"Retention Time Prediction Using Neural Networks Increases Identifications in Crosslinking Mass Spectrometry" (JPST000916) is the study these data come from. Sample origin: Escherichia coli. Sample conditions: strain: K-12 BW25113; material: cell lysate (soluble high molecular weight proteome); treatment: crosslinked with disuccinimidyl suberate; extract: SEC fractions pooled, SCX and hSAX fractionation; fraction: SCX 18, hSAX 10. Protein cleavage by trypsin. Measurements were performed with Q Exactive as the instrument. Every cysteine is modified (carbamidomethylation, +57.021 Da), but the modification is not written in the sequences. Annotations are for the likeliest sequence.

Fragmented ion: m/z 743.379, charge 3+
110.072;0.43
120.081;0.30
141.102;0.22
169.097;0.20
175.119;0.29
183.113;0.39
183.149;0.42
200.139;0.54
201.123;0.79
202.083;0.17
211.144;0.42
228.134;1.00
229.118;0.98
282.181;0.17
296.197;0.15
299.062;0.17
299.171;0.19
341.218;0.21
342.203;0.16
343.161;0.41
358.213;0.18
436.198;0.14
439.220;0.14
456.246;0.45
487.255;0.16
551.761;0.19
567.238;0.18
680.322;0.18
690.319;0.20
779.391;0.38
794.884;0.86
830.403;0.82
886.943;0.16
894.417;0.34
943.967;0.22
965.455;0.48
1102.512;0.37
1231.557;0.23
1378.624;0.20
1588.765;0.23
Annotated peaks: 110.072 -> imm(H), 120.081 -> imm(F), 141.102 -> internal AP-CO, 169.097 -> internal AP, 175.119 -> y1+, 183.149 -> internal PL-CO, 200.139 -> internal IN-CO, 201.123 -> a2+, 211.144 -> internal PL, 228.134 -> internal IN, 229.118 -> b2+, 282.181 -> internal IAP, 299.171 -> internal NIA, 341.218 -> internal INI, 342.203 -> b3+, 343.161 -> internal DIN, 358.213 -> internal PLF, 436.198 -> y3+, 439.220 -> b4-NH3+, 456.246 -> b4+, 487.255 -> internal PLFE, 551.761 -> y9++, 567.238 -> y4+, 680.322 -> y5+, 779.391 -> y6+, 794.884 -> y13++, 830.403 -> y14++, 886.943 -> y15++, 894.417 -> y7+, 943.967 -> y16++, 965.455 -> y8+, 1102.512 -> y9+, 1231.557 -> y10+, 1378.624 -> y11+, 1588.765 -> y13+
Interpretation: IDINIAPLFEHADVLMCTR
Chance of being right: 0.99
PTMs: only the fixed ones | Formula: C98H158N26O29S2 | Intensity explained: 92% | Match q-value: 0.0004 | Source protein: 3-hydroxy-5-phosphonooxypentane-2,4-dione thiolase (lsrF, Q8XAZ1) | Protein positions: 71-89 | Order taken from the database: I1-D2, P7-L8, C17-T18